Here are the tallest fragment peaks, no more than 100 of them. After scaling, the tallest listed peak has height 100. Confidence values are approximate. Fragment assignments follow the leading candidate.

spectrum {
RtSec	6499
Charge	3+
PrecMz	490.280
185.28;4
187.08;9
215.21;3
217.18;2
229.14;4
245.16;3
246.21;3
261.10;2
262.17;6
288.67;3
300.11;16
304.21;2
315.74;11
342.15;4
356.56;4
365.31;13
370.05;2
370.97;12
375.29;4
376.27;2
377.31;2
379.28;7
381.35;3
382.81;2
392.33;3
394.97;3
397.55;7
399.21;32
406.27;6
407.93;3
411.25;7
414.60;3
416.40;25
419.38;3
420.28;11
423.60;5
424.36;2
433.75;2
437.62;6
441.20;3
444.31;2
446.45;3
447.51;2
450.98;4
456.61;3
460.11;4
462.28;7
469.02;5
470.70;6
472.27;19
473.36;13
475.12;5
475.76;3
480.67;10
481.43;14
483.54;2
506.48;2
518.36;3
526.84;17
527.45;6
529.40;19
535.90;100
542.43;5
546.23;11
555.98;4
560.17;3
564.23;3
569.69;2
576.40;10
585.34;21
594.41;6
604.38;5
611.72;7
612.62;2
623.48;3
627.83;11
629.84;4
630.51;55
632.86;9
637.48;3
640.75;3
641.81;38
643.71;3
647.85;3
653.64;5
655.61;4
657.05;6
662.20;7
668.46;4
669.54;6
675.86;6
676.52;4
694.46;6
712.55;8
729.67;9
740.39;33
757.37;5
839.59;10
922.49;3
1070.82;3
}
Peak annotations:
- y2, 246.21
- y4, 416.40
- y5, 529.40
- y6, 630.51
- y6++, 315.74
- y7, 729.67
- y7++, 365.31
- y10++, 535.90
- y11++, 585.34
- y12++, 641.81
- b2, 187.08
- b3, 300.11
- b4, 399.21
- b7, 740.39
- b7++, 370.97
- b8, 839.59
- b8++, 420.28
- y7-NH3, 712.55
- y11-H2O++, 576.40
Hits: {"GELVPDEVTIGIVK": 0.99}
Mods: none | Monoisotopic mass: 1467.8185 Da | Cleavages seen: 8 of 13 | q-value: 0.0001 | Protein match: Adenylate kinase (adk, P16304) | Precursor neutral mass: 1467.818 Da | Order not shown by the fragments: G1-E2, P5-E7, G11-I12, V13-K14

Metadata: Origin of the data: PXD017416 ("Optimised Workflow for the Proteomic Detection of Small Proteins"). Sample from Bacillus subtilis subsp. subtilis str. 168. Experimental condition: strain: 168 trp+; material: cells; extract: trypsin digest; method: LTQ Orbitrap Elite, CID. Enzyme: trypsin. Fragmentation was carried out by CID. Fragments were measured at unit resolution, so match them within 0.5 m/z.